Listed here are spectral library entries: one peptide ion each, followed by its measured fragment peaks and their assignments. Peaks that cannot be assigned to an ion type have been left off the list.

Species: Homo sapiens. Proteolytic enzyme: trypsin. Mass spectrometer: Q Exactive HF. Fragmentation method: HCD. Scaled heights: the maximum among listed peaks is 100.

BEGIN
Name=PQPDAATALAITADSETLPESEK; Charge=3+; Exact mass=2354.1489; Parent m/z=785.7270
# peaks
* 101.072; 26 immonium Q
* 102.056; 33 immonium E
* 129.103; 47 y1-18
* 130.066; 22 y2-17(2+)
* 130.087; 19 y1-17
* 147.113; 60 y1
* 226.119; 54 b2
* 363.190; 17 y3
* 580.277; 17 b6
* 589.286; 100 y5
* 702.368; 20 y6
* 752.361; 40 b8
* 803.415; 22 y7
* 936.480; 27 b10
* 1134.527; 30 y10
* 1205.559; 23 y11
* 1306.602; 25 y12
END
P(correct): 99%

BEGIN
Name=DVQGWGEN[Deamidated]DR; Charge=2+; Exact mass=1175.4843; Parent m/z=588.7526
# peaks
* 101.072; 43 immonium Q
* 102.056; 15 immonium E
* 112.088; 11 immonium R-17
* 159.092; 15 immonium W
* 175.120; 74 y1
* 186.088; 14 int QG
* 187.108; 95 a2
* 215.104; 33 b2
* 290.147; 100 y2
* 343.160; 8 b3
* 380.649; 9 y6-17(2+)
* 400.186; 12 b4
* 405.175; 18 y3
* 472.698; 31 y8-18(2+)
* 591.240; 48 y5
* 777.314; 24 y6
* 834.341; 60 y7
* 945.369; 21 y8-17
* 962.393; 13 y8
END
P(correct): 99%

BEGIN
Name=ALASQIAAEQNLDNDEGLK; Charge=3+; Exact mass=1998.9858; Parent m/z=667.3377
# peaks
* 101.072; 34 immonium Q
* 102.056; 20 immonium E
* 129.103; 54 y1-18
* 130.087; 43 y1-17
* 147.113; 100 y1
* 157.134; 63 a2
* 185.129; 54 b2
* 256.166; 16 b3
* 287.137; 16 int ASQ
* 317.219; 22 y3
* 446.263; 18 y4
* 453.249; 11 b5-18
* 471.259; 22 b5
* 584.343; 12 b6
* 675.333; 30 y6
* 790.362; 79 y7
* 903.443; 27 y8
* 1017.486; 28 y9
END
P(correct): 99%

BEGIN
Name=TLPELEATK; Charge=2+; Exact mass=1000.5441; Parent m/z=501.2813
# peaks
* 102.056; 10 immonium E
* 129.103; 32 y1-18
* 130.087; 21 y1-17
* 147.113; 31 y1
* 187.145; 100 a2
* 197.130; 13 b2-18
* 215.140; 20 b2
* 319.198; 6 y3
* 340.189; 9 int LPE
* 394.215; 67 y7(2+)
* 448.239; 6 y4
* 469.231; 7 int PELE
* 561.325; 22 y5
* 690.371; 18 y6
* 787.423; 54 y7
END
P(correct): 99%